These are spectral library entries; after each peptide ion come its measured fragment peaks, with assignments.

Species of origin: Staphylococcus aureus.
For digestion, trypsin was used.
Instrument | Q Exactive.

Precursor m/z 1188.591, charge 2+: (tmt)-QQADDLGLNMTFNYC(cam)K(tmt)
173.150; 55
188.159; 67
230.170; 999 [cleaved tag]
247.197; 52
330.233; 212 [a1]
358.228; 512 [b1]
375.254; 46
376.275; 354 [y1]
458.292; 97 [a2]
486.287; 349 [b2]
529.329; 71 [a3]
536.306; 374 [y2]
557.324; 165 [b3]
672.351; 486 [b4]
699.369; 257 [y3]
715.393; 51
770.351; 60 [b5-NH3]
787.377; 955 [b5]
796.385; 40 [y4-NH3]
813.412; 295 [y4]
872.466; 40 [a6]
900.461; 211 [b6]
957.483; 277 [b7]
960.480; 198 [y5]
1042.572; 64 [a8]
1061.526; 152 [y6]
1070.568; 148 [b8]
1184.609; 171 [b9]
1192.566; 107 [y7]
1306.610; 119 [y8]
1315.651; 79 [b10]
1416.699; 45 [b11]
1476.720; 108 [y10]
1536.835; 62
1589.802; 101 [y11]
1704.827; 64 [y12]
1891.896; 50
2203.018; 40
2219.050; 77
2359.157; 127
Confidence: confident, 99%